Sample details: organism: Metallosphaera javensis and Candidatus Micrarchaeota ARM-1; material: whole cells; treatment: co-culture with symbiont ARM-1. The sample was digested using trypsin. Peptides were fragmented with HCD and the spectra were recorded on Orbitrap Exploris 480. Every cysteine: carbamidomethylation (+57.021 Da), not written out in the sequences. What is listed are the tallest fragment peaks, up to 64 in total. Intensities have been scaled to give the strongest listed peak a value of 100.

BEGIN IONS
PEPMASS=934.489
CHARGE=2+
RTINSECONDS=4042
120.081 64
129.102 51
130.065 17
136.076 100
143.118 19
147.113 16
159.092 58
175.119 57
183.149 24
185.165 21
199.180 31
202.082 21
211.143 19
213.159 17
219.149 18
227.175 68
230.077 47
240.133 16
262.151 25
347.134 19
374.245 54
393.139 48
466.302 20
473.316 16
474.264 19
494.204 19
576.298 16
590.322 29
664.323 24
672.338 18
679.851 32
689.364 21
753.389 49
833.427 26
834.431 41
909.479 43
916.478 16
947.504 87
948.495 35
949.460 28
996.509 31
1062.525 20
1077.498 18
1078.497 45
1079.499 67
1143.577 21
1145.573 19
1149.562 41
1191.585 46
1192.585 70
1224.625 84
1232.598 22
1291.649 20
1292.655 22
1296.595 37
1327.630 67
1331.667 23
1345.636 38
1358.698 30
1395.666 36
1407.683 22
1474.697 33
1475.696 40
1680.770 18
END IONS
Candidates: {"LLFVVM[+15.9949]SDPSSLSESIK": 0.99}
Modifications: oxidation on M6
Calculated monoisotopic mass: 1866.9649 Da
Backbone bonds with an ion: 9 of 16
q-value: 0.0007
Order taken from the database: P9-S11, L12-I16
Ion assignments:
y1: 147.113
y9: 947.504
y9++: 474.264
y10: 1062.525
y11: 1149.562
y12: 1296.595
y13: 1395.666
b2: 227.175
b3: 374.245
b4: 473.316
b11: 1192.585
y1-H2O: 129.102
y8-NH3: 833.427
y12-CH4SO: 1232.598
y13-CH4SO: 1331.667
a2: 199.180
imm F: 120.081